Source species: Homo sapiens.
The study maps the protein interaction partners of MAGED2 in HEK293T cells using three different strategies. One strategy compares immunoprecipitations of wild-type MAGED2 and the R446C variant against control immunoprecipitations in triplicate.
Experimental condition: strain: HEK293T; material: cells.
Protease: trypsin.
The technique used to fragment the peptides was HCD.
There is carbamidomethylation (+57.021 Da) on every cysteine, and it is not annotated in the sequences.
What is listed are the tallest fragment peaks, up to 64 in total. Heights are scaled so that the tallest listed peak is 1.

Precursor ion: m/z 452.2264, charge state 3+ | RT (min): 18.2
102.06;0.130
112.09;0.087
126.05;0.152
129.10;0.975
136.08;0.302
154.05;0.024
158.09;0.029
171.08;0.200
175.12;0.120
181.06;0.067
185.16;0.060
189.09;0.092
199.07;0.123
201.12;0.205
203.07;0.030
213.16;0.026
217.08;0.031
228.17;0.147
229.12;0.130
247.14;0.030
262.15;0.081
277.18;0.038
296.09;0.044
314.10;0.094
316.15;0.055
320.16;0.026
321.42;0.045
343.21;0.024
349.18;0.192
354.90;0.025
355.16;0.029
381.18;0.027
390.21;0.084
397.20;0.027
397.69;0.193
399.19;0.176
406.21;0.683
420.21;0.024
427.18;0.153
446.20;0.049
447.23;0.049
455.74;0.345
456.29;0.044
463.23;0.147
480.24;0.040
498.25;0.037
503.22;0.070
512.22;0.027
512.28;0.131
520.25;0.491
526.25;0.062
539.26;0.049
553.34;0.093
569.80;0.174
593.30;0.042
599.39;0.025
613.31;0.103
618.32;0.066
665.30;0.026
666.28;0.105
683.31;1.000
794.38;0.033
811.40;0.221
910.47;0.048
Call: ESDLVKYGNSSR
Match probability: 99%
Theoretical neutral mass: 1353.6525 Da; Precursor mass error: +3.6 ppm; Matched intensity: 71%; From protein: CWF19-like protein 2 (CWF19L2, Q2TBE0); Protein's organism: Homo sapiens; Observed mass: 1353.657 Da
Peak assignments:
102.06;0.130 (a1)
112.09;0.087 (Imm-R-NH3)
126.05;0.152 (unknown)
129.10;0.975 (unknown)
136.08;0.302 (Imm-Y)
154.05;0.024 (unknown)
158.09;0.029 (y1-NH3)
171.08;0.200 (unknown)
175.12;0.120 (y1)
181.06;0.067 (unknown)
185.16;0.060 (LV-CO internal)
189.09;0.092 (a2)
199.07;0.123 (b2-H2O)
201.12;0.205 (DL-CO internal)
203.07;0.030 (SD internal)
213.16;0.026 (LV internal)
217.08;0.031 (b2)
228.17;0.147 (VK internal)
229.12;0.130 (DL internal)
247.14;0.030 (unknown)
262.15;0.081 (y2)
277.18;0.038 (unknown)
296.09;0.044 (unknown)
314.10;0.094 (b3-H2O)
316.15;0.055 (SDL internal)
320.16;0.026 (unknown)
321.42;0.045 (unknown)
343.21;0.024 (unknown)
349.18;0.192 (y3)
354.90;0.025 (unknown)
355.16;0.029 (unknown)
381.18;0.027 (unknown)
390.21;0.084 (unknown)
397.20;0.027 (y7-H2O(2+))
397.69;0.193 (y7-NH3(2+))
399.19;0.176 (unknown)
406.21;0.683 (y7(2+))
420.21;0.024 (unknown)
427.18;0.153 (b4-H2O)
446.20;0.049 (y4-NH3)
447.23;0.049 (y8-NH3(2+))
455.74;0.345 (y8(2+))
456.29;0.044 (unknown)
463.23;0.147 (y4)
480.24;0.040 (unknown)
498.25;0.037 (unknown)
503.22;0.070 (y5-NH3)
512.22;0.027 (unknown)
512.28;0.131 (y9(2+))
520.25;0.491 (y5)
526.25;0.062 (b5-H2O)
539.26;0.049 (unknown)
553.34;0.093 (unknown)
569.80;0.174 (y10(2+))
593.30;0.042 (unknown)
599.39;0.025 (unknown)
613.31;0.103 (y11(2+))
618.32;0.066 (unknown)
665.30;0.026 (y6-H2O)
666.28;0.105 (y6-NH3)
683.31;1.000 (y6)
794.38;0.033 (y7-NH3)
811.40;0.221 (y7)
910.47;0.048 (y8)